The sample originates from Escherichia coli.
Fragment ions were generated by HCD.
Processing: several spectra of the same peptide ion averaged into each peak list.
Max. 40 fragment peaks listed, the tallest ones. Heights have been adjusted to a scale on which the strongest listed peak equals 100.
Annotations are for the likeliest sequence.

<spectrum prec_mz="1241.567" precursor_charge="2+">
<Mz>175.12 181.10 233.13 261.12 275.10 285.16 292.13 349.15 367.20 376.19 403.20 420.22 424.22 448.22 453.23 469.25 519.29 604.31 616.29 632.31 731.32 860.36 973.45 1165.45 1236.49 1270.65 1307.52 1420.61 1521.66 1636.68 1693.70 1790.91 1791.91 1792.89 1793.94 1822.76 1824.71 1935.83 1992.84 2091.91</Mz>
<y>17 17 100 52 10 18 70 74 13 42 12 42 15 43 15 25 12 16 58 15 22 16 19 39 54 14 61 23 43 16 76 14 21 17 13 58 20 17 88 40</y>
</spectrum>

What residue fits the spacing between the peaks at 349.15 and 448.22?
Gap 99.07: valine (V), residue mass 99.07.

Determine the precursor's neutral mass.
2481.119 Da, obtained as 2 × (m/z − 1.00728).

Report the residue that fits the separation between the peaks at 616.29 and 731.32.
Peak-to-peak difference 115.03; matches aspartate (D), residue mass 115.03.

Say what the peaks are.
175.12 y1 +R; 453.23 y3 +FM; 616.29 y4 +Y; 731.32 y5 +D; 860.36 y6 +E; 973.45 y7 +L; 1935.83 y17; 292.13 b2 +YQ; 349.15 b3 +G; 448.22 b4 +V; 604.31 b6 +VG; 275.10 b2-NH3; 420.22 a4; 285.16 QGV internal

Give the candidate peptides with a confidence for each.
YQGVVGLEGDTLAAC(diox)LEDYFMR
P(correct): 0.98
Could also be: none in contention